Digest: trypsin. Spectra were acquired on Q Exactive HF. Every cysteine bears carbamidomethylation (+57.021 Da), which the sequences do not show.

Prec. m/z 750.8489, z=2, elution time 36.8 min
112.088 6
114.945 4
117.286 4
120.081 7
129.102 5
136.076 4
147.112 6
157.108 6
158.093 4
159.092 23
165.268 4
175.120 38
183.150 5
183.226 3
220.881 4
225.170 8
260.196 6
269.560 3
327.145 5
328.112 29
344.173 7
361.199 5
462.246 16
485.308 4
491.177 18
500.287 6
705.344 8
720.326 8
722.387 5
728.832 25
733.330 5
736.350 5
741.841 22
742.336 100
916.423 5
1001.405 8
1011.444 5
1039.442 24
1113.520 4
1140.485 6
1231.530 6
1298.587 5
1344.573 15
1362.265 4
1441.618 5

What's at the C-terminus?
R, that is, arginine.

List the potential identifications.
RLTESYCETWR 0.99

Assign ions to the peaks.
112.088  imm(R-NH3)
136.076  imm(Y)
157.108  y1-H2O
158.093  y1-NH3
159.092  imm(W)
175.120  y1
344.173  y2-NH3
361.199  y2
462.246  y3
500.287  b4
741.841  precursor-H2O 2+
742.336  precursor-NH3 2+
1001.405  y7
1039.442  b8
1140.485  b9
1344.573  y10

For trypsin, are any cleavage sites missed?
1 left uncut: after R1.

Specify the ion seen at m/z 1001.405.
The identity of the m/z 1001.405 peak is y7: the last 7 residues (SYCETWR), charge 1+.